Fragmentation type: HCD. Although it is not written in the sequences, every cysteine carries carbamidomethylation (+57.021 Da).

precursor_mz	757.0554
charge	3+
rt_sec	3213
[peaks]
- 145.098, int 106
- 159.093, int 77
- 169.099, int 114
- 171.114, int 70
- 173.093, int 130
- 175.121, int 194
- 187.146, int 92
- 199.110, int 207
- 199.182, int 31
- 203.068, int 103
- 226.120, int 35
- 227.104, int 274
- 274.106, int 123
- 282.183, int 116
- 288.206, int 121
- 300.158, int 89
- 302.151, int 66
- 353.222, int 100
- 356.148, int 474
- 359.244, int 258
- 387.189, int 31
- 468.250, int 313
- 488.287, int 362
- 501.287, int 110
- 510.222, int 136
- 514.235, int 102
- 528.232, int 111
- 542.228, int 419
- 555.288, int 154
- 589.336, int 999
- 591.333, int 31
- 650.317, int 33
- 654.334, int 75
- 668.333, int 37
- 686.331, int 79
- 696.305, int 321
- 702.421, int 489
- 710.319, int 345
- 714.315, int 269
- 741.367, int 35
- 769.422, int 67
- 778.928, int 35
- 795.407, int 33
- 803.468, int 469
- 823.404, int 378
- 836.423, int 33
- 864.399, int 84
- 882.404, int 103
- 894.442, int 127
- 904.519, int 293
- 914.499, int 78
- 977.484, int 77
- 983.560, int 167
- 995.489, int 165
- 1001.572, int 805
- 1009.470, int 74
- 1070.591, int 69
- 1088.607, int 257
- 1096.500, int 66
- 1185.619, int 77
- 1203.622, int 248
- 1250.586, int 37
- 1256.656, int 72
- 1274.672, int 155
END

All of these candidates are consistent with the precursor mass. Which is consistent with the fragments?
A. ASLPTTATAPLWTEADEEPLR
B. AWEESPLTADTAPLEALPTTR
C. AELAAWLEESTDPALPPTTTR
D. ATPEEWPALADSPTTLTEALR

Result: D, ATPEEWPALADSPTTLTEALR. b and y ions matched in the spectrum: 2 for A, 1 for B, 2 for C and 18 for D.

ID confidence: very high
Peaks accounted for: 145.098 a2; 159.093 imm(W); 169.099 internal PA; 171.114 internal TP-CO; 173.093 b2; 175.121 y1; 199.110 internal TP; 203.068 internal DS; 227.104 internal PE; 274.106 internal ADS; 282.183 internal PAL; 288.206 y2; 300.158 internal LAD; 353.222 internal PALA; 356.148 internal PEE; 359.244 y3; 387.189 internal LADS; 468.250 internal PALAD; 488.287 y4; 501.287 y9(2+); 510.222 b5-H2O; 528.232 b5; 542.228 internal PEEW; 589.336 y5; 696.305 b6-H2O; 702.421 y6; 710.319 internal PEEWPA; 714.315 b6; 769.422 y15-H2O(2+); 803.468 y7; 864.399 b8-H2O; 882.404 b8; 904.519 y8; 977.484 b9-H2O; 983.560 y9-H2O; 995.489 b9; 1001.572 y9; 1070.591 y10-H2O; 1088.607 y10; 1185.619 y11-H2O; 1203.622 y11; 1250.586 b12-H2O; 1256.656 y12-H2O; 1274.672 y12